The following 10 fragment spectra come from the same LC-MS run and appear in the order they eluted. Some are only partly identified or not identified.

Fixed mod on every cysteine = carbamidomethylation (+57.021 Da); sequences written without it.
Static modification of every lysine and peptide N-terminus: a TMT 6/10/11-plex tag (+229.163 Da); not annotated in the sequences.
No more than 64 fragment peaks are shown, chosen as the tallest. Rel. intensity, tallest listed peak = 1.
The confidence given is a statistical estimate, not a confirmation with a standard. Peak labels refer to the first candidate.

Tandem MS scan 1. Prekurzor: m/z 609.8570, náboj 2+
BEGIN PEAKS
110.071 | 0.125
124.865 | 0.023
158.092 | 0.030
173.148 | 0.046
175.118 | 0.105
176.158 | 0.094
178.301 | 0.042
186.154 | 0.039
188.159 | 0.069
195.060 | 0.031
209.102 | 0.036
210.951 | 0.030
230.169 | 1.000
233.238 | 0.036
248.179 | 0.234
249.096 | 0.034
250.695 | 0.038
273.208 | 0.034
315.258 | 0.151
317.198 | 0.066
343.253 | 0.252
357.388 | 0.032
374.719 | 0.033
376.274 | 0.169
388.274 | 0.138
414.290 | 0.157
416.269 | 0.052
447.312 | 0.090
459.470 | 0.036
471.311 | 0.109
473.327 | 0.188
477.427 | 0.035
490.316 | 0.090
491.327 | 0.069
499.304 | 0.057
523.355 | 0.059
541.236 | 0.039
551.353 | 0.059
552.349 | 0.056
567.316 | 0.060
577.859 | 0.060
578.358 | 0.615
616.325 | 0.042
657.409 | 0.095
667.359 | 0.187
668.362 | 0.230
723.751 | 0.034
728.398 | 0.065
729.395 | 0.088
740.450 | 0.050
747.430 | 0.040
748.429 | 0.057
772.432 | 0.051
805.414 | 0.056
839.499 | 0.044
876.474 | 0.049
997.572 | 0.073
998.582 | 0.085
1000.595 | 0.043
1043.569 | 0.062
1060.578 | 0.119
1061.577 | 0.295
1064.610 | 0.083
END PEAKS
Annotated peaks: none made
ID: no confident match

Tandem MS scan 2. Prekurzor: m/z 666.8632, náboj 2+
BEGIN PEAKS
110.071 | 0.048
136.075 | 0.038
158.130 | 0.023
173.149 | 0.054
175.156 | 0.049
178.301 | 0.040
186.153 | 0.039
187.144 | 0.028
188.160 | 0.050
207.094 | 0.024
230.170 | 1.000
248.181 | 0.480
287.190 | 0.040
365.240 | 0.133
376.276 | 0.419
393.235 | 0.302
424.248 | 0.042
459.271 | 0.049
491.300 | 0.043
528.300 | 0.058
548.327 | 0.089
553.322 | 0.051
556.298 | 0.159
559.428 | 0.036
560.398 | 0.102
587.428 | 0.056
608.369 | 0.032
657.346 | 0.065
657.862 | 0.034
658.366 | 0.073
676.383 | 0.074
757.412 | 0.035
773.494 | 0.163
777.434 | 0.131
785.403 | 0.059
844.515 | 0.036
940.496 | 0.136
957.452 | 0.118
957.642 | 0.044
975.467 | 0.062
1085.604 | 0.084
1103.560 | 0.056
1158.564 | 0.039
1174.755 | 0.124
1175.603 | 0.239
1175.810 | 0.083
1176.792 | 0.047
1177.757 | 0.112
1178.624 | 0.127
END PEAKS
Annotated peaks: {"230.170": "whole tag", "287.190": "b1", "376.276": "y1", "491.300": "y2", "548.327": "y3", "657.346": "b5", "657.862": "precursor-H2O 2+", "658.366": "y4-H2O", "676.383": "y4", "757.412": "a6", "785.403": "b6", "957.452": "b8"}
ID: GDTGPQGDK (favoured)

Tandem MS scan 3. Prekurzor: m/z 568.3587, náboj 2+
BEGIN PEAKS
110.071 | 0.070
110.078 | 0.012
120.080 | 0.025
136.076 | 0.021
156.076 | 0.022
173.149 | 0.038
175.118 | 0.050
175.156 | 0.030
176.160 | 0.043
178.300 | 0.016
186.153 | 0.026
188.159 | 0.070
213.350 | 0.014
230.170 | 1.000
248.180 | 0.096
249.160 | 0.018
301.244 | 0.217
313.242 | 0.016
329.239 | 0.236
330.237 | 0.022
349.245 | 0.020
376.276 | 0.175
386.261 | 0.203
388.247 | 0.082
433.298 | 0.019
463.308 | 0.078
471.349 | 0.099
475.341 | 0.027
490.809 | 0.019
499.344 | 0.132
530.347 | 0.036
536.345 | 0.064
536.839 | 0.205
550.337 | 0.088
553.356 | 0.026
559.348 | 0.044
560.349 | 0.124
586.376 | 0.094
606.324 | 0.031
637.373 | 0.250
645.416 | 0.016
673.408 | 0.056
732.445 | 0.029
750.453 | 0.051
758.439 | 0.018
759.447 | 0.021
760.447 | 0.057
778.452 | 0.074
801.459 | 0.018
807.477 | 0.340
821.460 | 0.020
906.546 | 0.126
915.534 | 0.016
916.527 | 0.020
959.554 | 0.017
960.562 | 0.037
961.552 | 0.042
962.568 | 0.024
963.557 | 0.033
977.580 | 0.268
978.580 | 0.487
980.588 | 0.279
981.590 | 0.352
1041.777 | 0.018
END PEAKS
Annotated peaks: none made
ID: no peptide assigned

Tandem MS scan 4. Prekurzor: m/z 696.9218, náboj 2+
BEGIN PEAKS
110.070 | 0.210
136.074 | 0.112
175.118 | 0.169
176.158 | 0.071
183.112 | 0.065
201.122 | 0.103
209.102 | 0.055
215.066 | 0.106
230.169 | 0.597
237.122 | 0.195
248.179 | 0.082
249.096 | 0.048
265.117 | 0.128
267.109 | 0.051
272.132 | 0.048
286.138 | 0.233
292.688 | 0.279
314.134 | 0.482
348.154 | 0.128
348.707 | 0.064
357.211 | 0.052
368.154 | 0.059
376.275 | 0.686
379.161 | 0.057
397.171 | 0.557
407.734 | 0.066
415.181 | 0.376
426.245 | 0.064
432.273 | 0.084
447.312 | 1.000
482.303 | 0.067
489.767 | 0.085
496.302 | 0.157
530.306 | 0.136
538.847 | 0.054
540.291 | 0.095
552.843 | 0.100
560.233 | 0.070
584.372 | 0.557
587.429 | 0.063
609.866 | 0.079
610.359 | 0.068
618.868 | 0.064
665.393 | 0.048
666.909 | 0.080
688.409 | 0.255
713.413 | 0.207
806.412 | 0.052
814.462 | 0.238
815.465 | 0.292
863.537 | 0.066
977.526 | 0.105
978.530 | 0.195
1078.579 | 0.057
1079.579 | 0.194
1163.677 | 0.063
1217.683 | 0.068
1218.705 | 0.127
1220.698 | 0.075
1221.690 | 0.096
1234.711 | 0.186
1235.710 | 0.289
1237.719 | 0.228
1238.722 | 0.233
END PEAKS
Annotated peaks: {"175.118": "y1", "230.169": "whole tag", "272.132": "y2-NH3", "496.302": "b4 2+", "530.306": "y4", "552.843": "b5 2+", "587.429": "b1", "609.866": "b6 2+", "688.409": "precursor-NH3 2+", "806.412": "y6", "863.537": "b3", "1218.705": "b6"}
ID: KFEQLNR (outside chance)

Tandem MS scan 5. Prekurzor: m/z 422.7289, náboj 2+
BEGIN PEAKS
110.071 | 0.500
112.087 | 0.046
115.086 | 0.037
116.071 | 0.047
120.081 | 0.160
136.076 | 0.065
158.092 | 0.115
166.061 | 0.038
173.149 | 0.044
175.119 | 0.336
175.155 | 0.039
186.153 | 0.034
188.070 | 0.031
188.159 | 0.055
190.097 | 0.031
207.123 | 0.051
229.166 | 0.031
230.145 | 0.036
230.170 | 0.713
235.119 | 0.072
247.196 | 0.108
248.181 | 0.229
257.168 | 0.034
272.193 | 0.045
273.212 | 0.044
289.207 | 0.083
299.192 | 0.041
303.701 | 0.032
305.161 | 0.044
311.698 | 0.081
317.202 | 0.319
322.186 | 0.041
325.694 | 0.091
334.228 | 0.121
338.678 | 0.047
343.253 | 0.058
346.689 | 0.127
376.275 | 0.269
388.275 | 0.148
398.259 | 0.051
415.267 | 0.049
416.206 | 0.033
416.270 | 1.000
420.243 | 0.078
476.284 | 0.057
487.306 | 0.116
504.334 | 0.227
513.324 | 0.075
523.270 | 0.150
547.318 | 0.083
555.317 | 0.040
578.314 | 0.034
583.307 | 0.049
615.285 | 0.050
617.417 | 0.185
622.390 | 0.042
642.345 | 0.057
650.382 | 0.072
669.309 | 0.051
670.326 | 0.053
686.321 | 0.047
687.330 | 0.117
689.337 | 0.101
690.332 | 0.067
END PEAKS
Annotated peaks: none made
ID: not identified

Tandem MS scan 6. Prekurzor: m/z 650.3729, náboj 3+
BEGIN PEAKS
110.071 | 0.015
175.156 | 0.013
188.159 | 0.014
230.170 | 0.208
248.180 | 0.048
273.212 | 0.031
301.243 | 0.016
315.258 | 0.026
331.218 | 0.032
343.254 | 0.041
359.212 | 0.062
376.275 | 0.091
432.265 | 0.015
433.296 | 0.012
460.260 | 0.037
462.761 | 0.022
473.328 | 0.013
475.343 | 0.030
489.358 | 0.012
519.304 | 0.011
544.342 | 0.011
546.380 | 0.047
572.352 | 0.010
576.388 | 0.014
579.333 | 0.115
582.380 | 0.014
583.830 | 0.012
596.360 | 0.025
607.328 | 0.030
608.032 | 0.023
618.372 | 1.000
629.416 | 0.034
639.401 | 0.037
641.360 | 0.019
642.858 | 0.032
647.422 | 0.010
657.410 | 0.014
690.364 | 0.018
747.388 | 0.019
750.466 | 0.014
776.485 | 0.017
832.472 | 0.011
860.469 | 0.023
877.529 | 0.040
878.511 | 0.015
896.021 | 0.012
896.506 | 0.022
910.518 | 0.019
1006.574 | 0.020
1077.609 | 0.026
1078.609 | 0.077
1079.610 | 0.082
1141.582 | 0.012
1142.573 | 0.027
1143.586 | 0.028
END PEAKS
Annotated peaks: none made
ID: unassigned

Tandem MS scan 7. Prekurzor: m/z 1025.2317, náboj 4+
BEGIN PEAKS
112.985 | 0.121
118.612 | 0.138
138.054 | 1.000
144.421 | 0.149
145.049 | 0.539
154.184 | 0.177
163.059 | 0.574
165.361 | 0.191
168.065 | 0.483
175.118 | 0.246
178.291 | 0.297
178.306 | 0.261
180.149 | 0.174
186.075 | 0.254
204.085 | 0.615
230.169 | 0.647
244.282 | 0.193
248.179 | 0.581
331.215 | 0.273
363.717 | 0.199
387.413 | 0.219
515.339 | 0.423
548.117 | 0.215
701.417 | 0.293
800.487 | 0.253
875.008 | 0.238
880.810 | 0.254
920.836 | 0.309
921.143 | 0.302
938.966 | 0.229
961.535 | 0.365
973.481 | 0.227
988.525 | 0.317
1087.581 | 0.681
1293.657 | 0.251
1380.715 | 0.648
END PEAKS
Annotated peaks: none made
ID: none found

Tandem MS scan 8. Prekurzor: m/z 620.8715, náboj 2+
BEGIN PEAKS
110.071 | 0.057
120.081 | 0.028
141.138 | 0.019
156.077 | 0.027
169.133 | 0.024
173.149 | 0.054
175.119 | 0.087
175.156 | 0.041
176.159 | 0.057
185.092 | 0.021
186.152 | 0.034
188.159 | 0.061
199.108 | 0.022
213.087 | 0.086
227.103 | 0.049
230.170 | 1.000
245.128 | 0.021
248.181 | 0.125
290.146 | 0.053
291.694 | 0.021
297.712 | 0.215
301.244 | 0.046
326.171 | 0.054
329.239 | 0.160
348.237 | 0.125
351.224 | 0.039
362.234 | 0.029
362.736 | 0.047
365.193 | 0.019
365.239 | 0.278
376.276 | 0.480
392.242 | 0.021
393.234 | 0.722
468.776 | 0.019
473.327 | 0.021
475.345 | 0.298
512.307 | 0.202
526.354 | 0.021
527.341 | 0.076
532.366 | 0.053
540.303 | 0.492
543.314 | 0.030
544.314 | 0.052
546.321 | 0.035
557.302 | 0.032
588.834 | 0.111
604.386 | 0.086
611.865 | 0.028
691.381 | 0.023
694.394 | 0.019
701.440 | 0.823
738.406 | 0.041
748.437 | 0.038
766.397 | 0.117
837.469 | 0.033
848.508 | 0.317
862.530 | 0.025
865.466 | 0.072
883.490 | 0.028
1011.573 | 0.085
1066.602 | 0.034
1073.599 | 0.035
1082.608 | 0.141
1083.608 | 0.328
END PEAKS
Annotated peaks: none made
ID: unassigned

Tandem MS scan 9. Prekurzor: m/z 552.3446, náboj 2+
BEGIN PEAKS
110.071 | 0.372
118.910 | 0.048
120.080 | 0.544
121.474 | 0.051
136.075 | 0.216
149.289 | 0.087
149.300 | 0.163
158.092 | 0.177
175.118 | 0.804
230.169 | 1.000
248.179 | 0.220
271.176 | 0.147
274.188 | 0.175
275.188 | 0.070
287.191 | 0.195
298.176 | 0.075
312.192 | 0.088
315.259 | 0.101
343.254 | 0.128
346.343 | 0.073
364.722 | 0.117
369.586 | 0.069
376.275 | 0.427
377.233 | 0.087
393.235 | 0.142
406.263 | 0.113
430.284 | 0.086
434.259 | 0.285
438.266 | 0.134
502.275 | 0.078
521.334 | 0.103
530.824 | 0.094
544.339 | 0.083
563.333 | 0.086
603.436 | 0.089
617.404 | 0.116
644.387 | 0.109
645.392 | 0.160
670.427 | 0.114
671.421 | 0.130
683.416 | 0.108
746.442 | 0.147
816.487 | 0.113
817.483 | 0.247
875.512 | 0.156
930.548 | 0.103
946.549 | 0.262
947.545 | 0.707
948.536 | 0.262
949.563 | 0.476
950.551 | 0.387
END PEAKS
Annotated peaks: none made
ID: none found

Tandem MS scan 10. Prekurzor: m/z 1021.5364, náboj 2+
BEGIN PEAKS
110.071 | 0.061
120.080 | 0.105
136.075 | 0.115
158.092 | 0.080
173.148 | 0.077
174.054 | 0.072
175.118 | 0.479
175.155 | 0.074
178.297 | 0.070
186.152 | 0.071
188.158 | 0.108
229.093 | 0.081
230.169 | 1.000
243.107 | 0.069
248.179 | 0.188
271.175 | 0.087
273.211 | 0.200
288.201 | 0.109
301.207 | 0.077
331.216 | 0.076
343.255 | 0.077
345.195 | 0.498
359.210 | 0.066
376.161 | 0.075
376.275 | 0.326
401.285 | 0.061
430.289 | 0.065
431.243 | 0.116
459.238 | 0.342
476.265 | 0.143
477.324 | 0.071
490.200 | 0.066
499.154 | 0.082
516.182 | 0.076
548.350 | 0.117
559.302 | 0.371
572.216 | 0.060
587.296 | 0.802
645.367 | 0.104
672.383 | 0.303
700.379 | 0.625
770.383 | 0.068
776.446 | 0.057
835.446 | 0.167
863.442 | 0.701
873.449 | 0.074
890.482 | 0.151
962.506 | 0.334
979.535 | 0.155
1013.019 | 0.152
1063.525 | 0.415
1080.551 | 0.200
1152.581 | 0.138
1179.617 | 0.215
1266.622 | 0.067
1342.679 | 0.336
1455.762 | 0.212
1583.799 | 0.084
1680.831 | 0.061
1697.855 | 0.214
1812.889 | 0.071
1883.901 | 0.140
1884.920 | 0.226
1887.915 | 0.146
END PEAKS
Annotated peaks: none made
ID: none found

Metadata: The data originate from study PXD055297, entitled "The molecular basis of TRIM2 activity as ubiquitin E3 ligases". Species in the dataset: Homo sapiens and Mus musculus. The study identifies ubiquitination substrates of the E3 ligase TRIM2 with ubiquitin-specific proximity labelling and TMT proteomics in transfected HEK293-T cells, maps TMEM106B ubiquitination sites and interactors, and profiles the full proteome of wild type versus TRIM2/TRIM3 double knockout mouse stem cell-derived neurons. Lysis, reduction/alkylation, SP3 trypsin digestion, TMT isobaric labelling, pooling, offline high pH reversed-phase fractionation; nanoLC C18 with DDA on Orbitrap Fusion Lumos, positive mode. Experimental condition: method: TMT isobaric labelling, high pH reversed-phase fractionation, nanoLC-MS/MS DDA; fraction: fraction 3. The protease here was trypsin. The peptide ions were fragmented by HCD.